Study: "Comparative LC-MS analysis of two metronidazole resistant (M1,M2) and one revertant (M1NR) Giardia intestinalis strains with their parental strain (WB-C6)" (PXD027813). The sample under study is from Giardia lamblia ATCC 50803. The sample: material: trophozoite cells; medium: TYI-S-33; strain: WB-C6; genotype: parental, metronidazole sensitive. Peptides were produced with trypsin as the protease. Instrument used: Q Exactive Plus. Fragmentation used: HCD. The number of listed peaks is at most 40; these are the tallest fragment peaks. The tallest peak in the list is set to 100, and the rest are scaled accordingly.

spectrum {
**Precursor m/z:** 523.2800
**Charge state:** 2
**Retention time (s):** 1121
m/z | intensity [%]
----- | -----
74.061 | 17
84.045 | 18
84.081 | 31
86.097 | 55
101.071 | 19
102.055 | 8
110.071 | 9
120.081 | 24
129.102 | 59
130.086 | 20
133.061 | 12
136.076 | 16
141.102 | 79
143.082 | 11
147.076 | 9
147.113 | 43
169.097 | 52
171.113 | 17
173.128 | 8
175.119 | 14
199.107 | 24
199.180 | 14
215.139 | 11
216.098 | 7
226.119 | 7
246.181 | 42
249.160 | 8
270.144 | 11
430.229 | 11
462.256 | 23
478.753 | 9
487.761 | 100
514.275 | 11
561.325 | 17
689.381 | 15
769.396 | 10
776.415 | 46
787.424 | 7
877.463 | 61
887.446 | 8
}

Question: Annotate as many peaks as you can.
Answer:
| m/z | ion |
|---|---|
| 487.761 | y9^2 |
| 141.102 | a2 |
| 877.463 | y8 |
| 129.102 | y1-H2O |
| 169.097 | b2 |
| 776.415 | y7 |
| 147.113 | y1 |
| 246.181 | y2 |
| 84.081 | Imm-K-NH3 |
| 199.107 | internal-PT |
| 462.256 | y4 |
| 130.086 | y1-NH3 |
| 101.071 | Imm-Q |
| 84.045 | Imm-E-H2O |
| 171.113 | internal-PT-CO |
| 561.325 | y5 |
| 74.061 | Imm-T |
| 689.381 | y6 |
| 270.144 | b3 |
| 430.229 | y8-H2O^2 |
| 514.275 | parent-H2O^2 |
| 478.753 | y9-H2O^2 |
| 102.055 | Imm-E |
| 216.098 | internal-SQ |

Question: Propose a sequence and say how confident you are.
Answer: APTSQVSEVK [99%]

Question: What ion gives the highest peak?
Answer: m/z 487.761 is identified as y9^2, representing the last 9 residues (PTSQVSEVK), charge 2+.

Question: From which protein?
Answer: Elongation factor 1-alpha (TEF1, Q08046, Giardia intestinalis), residues 250 to 259 (not unique: other genes encoding it, 1).

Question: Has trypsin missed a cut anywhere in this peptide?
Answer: No.